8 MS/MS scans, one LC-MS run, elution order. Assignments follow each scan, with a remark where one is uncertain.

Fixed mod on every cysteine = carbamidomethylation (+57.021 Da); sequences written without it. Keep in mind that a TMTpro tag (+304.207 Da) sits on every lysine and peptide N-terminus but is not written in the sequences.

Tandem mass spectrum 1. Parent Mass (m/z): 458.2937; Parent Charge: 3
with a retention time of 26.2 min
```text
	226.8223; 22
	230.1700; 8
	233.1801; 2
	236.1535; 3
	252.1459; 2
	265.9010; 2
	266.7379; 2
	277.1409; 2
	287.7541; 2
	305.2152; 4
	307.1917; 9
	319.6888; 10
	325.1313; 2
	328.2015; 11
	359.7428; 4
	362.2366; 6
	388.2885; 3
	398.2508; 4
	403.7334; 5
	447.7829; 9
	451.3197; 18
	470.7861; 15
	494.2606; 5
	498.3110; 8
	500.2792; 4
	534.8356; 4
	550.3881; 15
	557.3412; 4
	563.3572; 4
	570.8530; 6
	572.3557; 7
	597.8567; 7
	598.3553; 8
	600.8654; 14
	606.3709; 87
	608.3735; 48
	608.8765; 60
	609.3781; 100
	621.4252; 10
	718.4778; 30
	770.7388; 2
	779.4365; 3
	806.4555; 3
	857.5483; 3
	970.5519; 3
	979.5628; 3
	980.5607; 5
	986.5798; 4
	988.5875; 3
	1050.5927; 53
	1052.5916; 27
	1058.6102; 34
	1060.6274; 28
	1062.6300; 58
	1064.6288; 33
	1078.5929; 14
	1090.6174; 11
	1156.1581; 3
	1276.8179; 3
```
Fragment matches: y1 at 451.3197, y2 at 550.3881, y3 at 621.4252, y4 at 718.4778, y4^2+ at 359.7428, b1 at 362.2366, b3^2+ at 328.2015, y5-NH3 at 857.5483, b3-NH3^2+ at 319.6888, b5-NH3 at 806.4555, b5-NH3^2+ at 403.7334, cleaved tag at 305.2152
Assignment: GHRPAVK
Chance of being right: 90%
Elemental formula: C49[13C]14H107N15[15N]4O14; Calculated mass: 1371.8596 Da; Error: -0.2 ppm; Intensity explained: 14%; Precursor neutral mass: 1371.859 Da; Residues whose order the peaks leave open: H2-R3

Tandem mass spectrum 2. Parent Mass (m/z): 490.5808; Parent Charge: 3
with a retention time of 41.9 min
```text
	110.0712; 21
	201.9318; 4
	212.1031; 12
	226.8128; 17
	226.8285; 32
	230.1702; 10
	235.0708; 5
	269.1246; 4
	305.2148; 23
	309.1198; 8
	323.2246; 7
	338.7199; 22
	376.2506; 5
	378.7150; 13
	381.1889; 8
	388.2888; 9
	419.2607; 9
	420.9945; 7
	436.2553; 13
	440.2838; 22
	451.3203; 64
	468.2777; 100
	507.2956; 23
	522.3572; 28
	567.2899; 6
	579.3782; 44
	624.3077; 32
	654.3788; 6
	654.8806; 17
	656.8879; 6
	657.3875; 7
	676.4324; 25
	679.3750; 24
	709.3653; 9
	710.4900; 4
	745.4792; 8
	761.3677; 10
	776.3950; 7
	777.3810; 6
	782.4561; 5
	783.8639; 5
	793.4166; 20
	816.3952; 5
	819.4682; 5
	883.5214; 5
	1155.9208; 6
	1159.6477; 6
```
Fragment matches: y5 at 567.2899, y6 at 624.3077, y7 at 761.3677, y7^2+ at 381.1889, b1 at 436.2553, b2 at 507.2956, b3 at 709.3653, Imm-H at 110.0712, cleaved tag at 305.2148
Assignment: MAW(+15.99)HGAGTYR
Chance of being right: 60%
Could also be: M(+15.99)AWHGAGTYR (confidence 35%)
Positional isomers that this scan does not fully resolve.
Precursor neutral mass: 1468.721 Da

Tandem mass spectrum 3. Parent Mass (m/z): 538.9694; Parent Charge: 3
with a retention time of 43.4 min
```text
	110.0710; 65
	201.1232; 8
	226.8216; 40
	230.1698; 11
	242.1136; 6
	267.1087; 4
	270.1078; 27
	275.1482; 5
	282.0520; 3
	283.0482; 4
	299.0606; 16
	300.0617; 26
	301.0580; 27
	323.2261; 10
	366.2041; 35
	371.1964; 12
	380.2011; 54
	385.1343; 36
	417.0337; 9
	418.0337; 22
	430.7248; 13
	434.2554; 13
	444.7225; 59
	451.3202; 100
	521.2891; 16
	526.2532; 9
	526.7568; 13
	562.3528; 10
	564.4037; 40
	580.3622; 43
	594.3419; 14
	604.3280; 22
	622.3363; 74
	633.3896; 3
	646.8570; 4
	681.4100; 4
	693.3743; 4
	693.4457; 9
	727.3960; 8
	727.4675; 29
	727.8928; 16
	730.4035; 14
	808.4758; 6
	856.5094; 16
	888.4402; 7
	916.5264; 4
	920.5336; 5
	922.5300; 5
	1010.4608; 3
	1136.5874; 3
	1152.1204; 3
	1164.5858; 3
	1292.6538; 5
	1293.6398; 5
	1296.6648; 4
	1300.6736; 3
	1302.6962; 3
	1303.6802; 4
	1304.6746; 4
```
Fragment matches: y1 at 451.3202, y2 at 564.4037, y3 at 727.4675, y4 at 856.5094, b1 at 434.2554, b2 at 521.2891, b3 at 622.3363, b4^2+ at 380.2011, b5 at 888.4402, b5^2+ at 444.7225, b6^2+ at 526.2532, b7 at 1164.5858, b3-H2O at 604.3280, b4-H2O^2+ at 371.1964, a3 at 594.3419, a7 at 1136.5874, int. HE at 267.1087, Imm-H at 110.0710
Assignment: ESTHEYLK
Chance of being right: 99%
Elemental formula: C60[13C]14H117N13[15N]4O22; Calculated mass: 1613.8910 Da; Error: -2.9 ppm; Intensity explained: 53%; Precursor neutral mass: 1613.886 Da; Residues whose order the peaks leave open: none

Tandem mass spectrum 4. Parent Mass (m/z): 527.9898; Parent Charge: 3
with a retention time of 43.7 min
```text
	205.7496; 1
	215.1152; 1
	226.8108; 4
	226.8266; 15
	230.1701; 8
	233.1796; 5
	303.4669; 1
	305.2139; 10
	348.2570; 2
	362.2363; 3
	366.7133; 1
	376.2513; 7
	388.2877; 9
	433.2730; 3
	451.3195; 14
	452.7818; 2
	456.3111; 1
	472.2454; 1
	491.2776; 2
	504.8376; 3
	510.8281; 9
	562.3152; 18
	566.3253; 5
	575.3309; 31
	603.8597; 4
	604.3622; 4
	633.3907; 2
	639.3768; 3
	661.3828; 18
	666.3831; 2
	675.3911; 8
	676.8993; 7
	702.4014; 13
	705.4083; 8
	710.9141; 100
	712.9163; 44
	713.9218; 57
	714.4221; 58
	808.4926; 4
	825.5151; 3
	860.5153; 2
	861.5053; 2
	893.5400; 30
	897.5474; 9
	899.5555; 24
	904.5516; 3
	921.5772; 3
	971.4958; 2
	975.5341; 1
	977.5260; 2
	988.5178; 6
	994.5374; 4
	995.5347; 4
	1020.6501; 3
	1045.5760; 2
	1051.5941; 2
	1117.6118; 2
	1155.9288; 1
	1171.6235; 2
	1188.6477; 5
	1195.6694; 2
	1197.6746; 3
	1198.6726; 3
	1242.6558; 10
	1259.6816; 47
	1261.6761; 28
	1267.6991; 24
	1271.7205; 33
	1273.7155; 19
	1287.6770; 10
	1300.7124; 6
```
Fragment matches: y1 at 451.3195, y4 at 808.4926, y5 at 921.5772, y6 at 1020.6501, y6^2+ at 510.8281, y8^2+ at 603.8597, b1 at 376.2513, b2 at 433.2730, b3 at 562.3152, b4 at 661.3828, b6 at 861.5053, b7 at 975.5341, b8^2+ at 566.3253, y5-NH3 at 904.5516, y5-NH3^2+ at 452.7818, a1 at 348.2570, a4 at 633.3907, cleaved tag at 305.2139, y8^2+ isotope at 604.3622
Assignment: AGEVLSNRK
Chance of being right: 90%
Elemental formula: C56[13C]14H122N16[15N]4O20; Calculated mass: 1580.9495 Da; Error: -1.2 ppm; Intensity explained: 14%; Precursor neutral mass: 1580.948 Da; Residues whose order the peaks leave open: none

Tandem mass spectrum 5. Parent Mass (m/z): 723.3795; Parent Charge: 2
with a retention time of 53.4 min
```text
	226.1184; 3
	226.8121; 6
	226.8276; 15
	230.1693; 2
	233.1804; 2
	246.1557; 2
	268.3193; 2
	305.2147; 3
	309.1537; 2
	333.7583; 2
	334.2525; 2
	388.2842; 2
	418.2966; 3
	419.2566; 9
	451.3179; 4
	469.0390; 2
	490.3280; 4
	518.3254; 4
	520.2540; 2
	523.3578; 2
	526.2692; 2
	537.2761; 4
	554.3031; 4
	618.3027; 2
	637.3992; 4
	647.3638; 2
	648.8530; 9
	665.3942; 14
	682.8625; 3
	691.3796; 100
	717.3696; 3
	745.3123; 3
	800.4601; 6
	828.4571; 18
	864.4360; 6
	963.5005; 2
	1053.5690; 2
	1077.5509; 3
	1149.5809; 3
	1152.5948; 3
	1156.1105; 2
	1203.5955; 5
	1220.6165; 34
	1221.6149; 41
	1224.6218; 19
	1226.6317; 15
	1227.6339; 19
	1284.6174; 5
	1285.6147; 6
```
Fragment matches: y2 at 246.1557, y5 at 618.3027, b1 at 419.2566, b2 at 518.3254, b3 at 665.3942, b4 at 828.4571, b6 at 1053.5690, y5-CH4SO at 554.3031, y6-CH4SO at 717.3696, y7-CH4SO at 864.4360, y8-CH4SO at 963.5005, a2 at 490.3280, a3 at 637.3992, a4 at 800.4601, precursor-CH4SO^2+ at 691.3796, cleaved tag at 305.2147
Assignment: NVFYPQM(+15.99)AR
Chance of being right: 90%
Elemental formula: C59[13C]7H101N15[15N]2O17S; Calculated mass: 1444.7458 Da; Error: -0.9 ppm; Intensity explained: 45%; Precursor neutral mass: 1444.744 Da; Residues whose order the peaks leave open: P5-Q6, A8-R9

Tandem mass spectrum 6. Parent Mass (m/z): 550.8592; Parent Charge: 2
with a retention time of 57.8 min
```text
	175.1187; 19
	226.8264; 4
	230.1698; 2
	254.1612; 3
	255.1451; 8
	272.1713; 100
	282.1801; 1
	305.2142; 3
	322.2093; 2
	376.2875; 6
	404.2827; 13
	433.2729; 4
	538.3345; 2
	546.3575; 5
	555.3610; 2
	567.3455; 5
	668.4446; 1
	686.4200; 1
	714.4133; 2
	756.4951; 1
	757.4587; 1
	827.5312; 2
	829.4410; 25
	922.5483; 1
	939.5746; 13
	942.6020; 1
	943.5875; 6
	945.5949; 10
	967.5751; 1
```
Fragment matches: y1 at 175.1187, y5 at 555.3610, y6 at 668.4446, b1 at 433.2729, b2 at 546.3575, b4 at 756.4951, b5 at 827.5312, y5-NH3 at 538.3345, cleaved tag at 305.2142
Assignment: QIPIAVR
Chance of being right: 60%
Could also be: QIPLAVR (confidence 30%)
Mass alone cannot separate the I and L versions.
Precursor neutral mass: 1099.704 Da

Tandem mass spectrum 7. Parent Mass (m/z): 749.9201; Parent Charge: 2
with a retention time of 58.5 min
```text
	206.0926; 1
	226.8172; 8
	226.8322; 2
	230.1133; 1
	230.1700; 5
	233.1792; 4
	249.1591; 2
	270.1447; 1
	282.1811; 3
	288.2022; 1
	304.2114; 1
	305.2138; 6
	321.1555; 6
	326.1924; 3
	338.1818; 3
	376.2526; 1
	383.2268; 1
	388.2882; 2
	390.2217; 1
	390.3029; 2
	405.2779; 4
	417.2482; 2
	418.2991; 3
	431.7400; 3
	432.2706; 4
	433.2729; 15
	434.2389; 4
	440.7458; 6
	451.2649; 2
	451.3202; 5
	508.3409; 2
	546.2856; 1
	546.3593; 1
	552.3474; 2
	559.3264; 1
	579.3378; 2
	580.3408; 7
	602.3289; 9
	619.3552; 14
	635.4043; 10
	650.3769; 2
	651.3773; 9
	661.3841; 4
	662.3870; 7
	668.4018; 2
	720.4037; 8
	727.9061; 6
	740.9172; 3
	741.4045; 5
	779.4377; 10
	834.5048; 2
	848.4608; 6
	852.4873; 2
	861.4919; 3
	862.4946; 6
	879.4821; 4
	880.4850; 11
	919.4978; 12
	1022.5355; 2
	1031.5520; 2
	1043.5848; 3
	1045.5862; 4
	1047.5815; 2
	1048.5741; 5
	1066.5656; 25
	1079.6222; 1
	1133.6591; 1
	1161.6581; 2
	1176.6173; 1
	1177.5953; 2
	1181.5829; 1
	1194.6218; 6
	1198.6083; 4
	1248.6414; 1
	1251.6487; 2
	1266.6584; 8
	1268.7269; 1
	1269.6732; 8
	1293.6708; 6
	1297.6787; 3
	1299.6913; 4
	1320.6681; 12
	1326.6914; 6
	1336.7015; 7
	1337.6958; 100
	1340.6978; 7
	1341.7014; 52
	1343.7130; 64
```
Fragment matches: y2 at 338.1818, y3 at 451.2649, y5 at 619.3552, y6 at 720.4037, y7 at 848.4608, y8 at 919.4978, y9 at 1066.5656, b1 at 433.2729, b2 at 580.3408, b3 at 651.3773, b4 at 779.4377, b5 at 880.4850, b7 at 1048.5741, b8 at 1161.6581, y2-NH3 at 321.1555, y3-NH3 at 434.2389, y5-NH3 at 602.3289, b7-NH3 at 1031.5520, a1 at 405.2779, a2 at 552.3474, a5 at 852.4873, a8 at 1133.6591, precursor-H2O^2+ at 740.9172, precursor-NH3^2+ at 741.4045, int. TPA at 270.1447, int. PAL at 282.1811, int. TPAL at 383.2268, cleaved tag at 305.2138
Assignment: QFAQTPALYR
Chance of being right: 99%
Elemental formula: C63[13C]7H108N16[15N]2O18; Calculated mass: 1497.8265 Da; Error: -0.5 ppm; Intensity explained: 30%; Precursor neutral mass: 1497.826 Da; Residues whose order the peaks leave open: P6-A7, Y9-R10
Probable second peptide in the scan: ALGAKPQINAEEEIR, charge 3, m/z 749.77; its peaks: y2 at 288.2022, y3 at 417.2482, y4 at 546.2856, b3 at 546.3593, y10 at 1198.6083

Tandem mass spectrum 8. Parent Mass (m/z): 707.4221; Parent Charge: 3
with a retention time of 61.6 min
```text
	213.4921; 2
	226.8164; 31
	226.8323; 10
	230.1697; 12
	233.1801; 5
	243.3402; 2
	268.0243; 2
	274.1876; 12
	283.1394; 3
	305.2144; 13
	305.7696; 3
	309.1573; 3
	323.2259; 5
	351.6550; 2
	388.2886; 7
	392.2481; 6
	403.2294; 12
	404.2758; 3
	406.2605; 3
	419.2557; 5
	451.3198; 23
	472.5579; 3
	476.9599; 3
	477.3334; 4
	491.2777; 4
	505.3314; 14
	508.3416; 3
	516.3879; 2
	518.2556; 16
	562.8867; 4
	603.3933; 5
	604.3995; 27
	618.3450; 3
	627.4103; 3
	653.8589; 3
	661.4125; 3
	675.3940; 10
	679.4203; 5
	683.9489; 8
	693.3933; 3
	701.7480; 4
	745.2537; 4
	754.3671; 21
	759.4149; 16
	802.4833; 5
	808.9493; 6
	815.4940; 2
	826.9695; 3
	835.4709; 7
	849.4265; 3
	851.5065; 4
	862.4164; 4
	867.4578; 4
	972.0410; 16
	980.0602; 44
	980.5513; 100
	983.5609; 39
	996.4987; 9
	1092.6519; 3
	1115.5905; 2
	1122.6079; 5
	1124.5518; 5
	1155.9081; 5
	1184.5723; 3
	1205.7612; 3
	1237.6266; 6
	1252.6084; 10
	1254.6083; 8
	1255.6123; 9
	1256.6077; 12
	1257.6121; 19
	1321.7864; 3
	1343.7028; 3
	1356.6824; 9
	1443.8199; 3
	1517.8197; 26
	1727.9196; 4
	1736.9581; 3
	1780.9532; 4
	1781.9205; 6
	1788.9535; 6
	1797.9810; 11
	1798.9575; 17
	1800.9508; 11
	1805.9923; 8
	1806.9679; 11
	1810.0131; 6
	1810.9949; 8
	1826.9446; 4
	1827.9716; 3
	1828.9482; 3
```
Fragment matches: y1 at 451.3198, y4^2+ at 562.8867, y5^2+ at 627.4103, y6^2+ at 683.9489, y9^2+ at 851.5065, b1 at 419.2557, b4 at 754.3671, b5 at 867.4578, b6 at 996.4987, b7 at 1124.5518, b8 at 1237.6266, b9^2+ at 835.4709, b9-NH3^2+ at 826.9695, precursor-NH3^3+ at 701.7480, cleaved tag at 305.2144
Assignment: NGYDLEQLKK
Chance of being right: 90%
Elemental formula: C77[13C]21H161N17[15N]6O27; Calculated mass: 2119.2459 Da; Error: -0.7 ppm; Intensity explained: 15%; Precursor neutral mass: 2119.244 Da; Residues whose order the peaks leave open: G2-D4

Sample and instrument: For digestion, trypsin was used. Analysis was carried out on Orbitrap Fusion Lumos.